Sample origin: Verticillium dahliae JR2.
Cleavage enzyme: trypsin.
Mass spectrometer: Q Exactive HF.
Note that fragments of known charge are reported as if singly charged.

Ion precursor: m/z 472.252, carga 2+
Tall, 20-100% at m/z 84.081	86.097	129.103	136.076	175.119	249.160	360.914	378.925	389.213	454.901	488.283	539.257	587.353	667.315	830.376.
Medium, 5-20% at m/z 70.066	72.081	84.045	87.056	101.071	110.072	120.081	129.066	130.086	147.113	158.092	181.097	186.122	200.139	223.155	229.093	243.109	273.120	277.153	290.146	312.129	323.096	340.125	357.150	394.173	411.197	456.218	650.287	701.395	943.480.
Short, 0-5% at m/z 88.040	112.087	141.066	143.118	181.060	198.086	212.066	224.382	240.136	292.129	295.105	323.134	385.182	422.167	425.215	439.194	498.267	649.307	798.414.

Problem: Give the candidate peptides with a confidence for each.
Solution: AGNNVVVDR
Estimated probability: 99%
Could also be: none close

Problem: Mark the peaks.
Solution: 72.081 Imm-V | 87.056 Imm-N | 88.040 Imm-D | 101.071 a2 | 112.087 Imm-R-17 | 129.066 b2 | 158.092 y1-17 | 175.119 y1 | 243.109 b3 | 273.120 y2-17 | 290.146 y2 | 340.125 b4-17 | 357.150 b4 | 385.182 int(GNNV) | 389.213 y3 | 439.194 b5-17 | 456.218 b5 | 488.283 y4 | 587.353 y5 | 701.395 y6 | 798.414 y7-17

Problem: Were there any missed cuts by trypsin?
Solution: None.